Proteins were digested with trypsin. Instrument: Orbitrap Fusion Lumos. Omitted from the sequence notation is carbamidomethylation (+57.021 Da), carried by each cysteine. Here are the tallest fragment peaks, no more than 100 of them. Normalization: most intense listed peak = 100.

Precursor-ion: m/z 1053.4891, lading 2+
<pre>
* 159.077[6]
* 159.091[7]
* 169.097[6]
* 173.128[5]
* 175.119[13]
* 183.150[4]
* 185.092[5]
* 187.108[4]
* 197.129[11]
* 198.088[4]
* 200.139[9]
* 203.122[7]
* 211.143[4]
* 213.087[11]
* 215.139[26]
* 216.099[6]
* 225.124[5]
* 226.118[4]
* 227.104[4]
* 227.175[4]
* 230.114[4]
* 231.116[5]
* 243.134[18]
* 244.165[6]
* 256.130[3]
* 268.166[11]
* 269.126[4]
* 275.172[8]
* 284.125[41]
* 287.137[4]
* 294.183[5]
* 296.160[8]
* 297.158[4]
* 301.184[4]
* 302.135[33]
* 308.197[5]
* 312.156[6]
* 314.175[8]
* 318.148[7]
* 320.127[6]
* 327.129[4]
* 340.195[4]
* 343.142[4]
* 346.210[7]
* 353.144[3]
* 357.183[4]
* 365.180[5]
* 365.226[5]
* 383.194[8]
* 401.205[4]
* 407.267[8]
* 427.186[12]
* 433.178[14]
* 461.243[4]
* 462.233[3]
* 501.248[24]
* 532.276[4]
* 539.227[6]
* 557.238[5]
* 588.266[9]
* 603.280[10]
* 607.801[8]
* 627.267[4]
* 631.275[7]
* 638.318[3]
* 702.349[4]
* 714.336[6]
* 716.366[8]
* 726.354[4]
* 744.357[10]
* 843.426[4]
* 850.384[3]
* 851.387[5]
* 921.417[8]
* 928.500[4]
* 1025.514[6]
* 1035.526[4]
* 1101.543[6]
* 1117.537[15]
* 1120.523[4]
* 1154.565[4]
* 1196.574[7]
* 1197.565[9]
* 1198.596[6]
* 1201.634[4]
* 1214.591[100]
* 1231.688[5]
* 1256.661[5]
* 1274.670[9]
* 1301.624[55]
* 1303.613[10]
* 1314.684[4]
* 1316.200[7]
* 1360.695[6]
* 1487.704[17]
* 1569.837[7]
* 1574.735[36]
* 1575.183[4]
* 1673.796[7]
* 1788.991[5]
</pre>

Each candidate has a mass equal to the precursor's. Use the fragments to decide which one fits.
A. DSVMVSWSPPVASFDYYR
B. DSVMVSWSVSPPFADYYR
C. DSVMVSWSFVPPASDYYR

A, which is DSVMVSWSPPVASFDYYR. b and y ions matched: 14 for A, 11 for B and 11 for C.

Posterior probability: 99%
Labelled peaks:
mz,ion
1214.591,y10
1301.624,y11
284.125,b3-18
1574.735,y13
302.135,b3
501.248,y3
1487.704,y12
1117.537,y9
433.178,b4
175.119,y1
197.129,internal PV
268.166,internal PVA
744.357,y12^2
1197.565,y10-17
921.417,y7
607.801,y10^2
1673.796,y14
1196.574,y10-18
159.091,imm W
203.122,internal VM-28
318.148,internal SVM
159.077,internal AS
169.097,internal SV-18
294.183,internal PPV
231.116,internal VM
185.092,internal SP
187.108,internal SV
850.384,y6